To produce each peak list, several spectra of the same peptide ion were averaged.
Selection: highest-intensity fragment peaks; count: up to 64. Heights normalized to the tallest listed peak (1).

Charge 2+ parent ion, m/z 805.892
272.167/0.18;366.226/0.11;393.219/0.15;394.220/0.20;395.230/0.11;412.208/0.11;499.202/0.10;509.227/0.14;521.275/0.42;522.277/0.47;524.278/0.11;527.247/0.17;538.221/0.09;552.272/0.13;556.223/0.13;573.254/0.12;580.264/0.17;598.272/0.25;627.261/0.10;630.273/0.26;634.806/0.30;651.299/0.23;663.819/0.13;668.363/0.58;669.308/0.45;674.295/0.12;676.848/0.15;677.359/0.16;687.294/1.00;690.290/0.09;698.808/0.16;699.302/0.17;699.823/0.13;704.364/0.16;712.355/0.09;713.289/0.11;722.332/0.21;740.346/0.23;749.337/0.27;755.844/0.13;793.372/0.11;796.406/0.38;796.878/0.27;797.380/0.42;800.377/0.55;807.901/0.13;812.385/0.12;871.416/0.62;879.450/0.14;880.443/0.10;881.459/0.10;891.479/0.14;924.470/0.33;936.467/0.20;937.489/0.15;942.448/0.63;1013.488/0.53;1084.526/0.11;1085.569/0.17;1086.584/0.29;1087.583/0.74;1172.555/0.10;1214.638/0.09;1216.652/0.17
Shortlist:
* LGDGPSAAAAIGGGDEPR (prob. 99%)
PTMs: none; Calculated mass: 1609.7696 Da; Intensity explained: 51%; Order taken from the database: G2-G4, P5-S6, G14-E16, P17-R18
Assignments: 272.17 y(2); 499.20 y(4)-NH3; 509.23 b(6)-H2O; 556.22 y(5)-NH3; 573.25 y(5); 580.26 b(7)-H2O; 598.27 b(7); 630.27 y(6); 634.81 y(14)²⁺; 651.30 b(8)-H2O; 669.31 b(8); 687.29 y(7); 712.36 a(9); 722.33 b(9)-H2O; 740.35 b(9); 749.34 y(17)²⁺; 793.37 b(10)-H2O; 796.88 parent-H2O²⁺; 797.38 parent-H2O²⁺+i; 800.38 y(8); 871.42 y(9); 924.47 b(11); 942.45 y(10); 1013.49 y(11); 1084.53 y(12)

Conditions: Sample species: Zea mays. Fragmentation was done with CID.